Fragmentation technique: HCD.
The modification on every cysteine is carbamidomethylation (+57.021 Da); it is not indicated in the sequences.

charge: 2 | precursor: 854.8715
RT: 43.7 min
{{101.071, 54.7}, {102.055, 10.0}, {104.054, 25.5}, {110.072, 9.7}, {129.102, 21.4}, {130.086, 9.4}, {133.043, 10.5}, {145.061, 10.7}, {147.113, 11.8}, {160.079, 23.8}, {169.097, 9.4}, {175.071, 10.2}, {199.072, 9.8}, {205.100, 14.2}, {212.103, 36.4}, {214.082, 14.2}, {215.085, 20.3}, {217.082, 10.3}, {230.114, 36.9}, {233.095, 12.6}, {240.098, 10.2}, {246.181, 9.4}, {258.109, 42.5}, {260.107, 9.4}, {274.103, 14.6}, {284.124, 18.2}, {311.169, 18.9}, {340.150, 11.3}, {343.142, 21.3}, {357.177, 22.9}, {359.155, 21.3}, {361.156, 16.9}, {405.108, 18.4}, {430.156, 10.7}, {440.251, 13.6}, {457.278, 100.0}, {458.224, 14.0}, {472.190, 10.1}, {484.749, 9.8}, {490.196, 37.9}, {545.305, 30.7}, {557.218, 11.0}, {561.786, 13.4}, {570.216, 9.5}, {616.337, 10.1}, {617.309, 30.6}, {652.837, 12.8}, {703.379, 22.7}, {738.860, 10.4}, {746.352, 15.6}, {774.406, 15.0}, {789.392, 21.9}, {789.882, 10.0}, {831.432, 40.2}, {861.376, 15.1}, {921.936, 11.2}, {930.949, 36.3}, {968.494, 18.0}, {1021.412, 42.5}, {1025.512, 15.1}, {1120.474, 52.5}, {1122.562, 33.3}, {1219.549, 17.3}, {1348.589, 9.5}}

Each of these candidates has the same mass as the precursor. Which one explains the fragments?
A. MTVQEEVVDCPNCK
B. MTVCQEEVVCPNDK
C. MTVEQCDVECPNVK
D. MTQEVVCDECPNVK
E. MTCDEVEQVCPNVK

D
Totals of matched b and y ions: 3 for A, 2 for B, 7 for C, 13 for D and 5 for E.

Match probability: 0.99
Fragment ions: y1 147.113, y2 246.181, y4 457.278, y5 617.309, y6 746.352, y7 861.376, y8 1021.412, y9 1120.474, y10 1219.549, y11 1348.589, b2 233.095, b3 361.156, b4 490.196, y1-H2O 129.102, y1-NH3 130.086, y4-NH3 440.251, b2-H2O 215.085, b3-H2O 343.142, b4-H2O 472.190, a2 205.100, internal PNV 311.169, internal QEV 357.177, internal TQE 359.155, internal CDE 405.108, internal TQEV 458.224, Q immonium 101.071, E immonium 102.055, M immonium 104.054, C(cam) immonium 133.043